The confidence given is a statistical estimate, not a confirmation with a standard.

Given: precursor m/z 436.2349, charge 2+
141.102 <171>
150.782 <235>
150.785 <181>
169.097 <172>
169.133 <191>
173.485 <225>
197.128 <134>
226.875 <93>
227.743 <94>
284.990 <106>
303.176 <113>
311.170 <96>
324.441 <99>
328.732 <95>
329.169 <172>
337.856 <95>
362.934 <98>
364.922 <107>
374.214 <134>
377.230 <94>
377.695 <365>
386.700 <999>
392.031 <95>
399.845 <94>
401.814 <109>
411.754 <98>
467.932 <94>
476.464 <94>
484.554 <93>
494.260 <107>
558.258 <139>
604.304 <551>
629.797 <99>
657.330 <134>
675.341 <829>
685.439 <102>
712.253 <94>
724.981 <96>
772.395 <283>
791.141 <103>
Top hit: VPATEAAGR [99%]
Modifications: none
Monoisotopic mass: 870.4559 Da
Precursor error: -0.8 ppm
Explained intensity: 58%
Cleavages seen: 5 of 8
Protein's organism: Chlamydomonas reinhardtii
Measured neutral mass: 870.455 Da
Fragment annotation: 386.700 y8++, 675.341 y7+, 604.304 y6+, 377.695 y8-H2O++, 772.395 y8+, 169.133 a2+, 329.169 y7-H2O++, 169.097 int(PA), 141.102 int(PA-CO), 657.330 y7-H2O+, 197.128 b2+, 374.214 y4+, 303.176 y3+

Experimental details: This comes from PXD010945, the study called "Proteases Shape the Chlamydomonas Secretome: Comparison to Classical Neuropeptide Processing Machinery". Organism(s): Chlamydomonas reinhardtii. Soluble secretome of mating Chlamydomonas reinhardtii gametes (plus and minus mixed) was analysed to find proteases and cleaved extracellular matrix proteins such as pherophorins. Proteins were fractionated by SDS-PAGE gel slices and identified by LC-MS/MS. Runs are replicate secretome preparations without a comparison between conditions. Conditions of this sample: material: soluble secretome of mating gametes; extract: SDS-PAGE gel slice, tryptic digest. Protein digestion was performed with trypsin. Instrument: Orbitrap Fusion.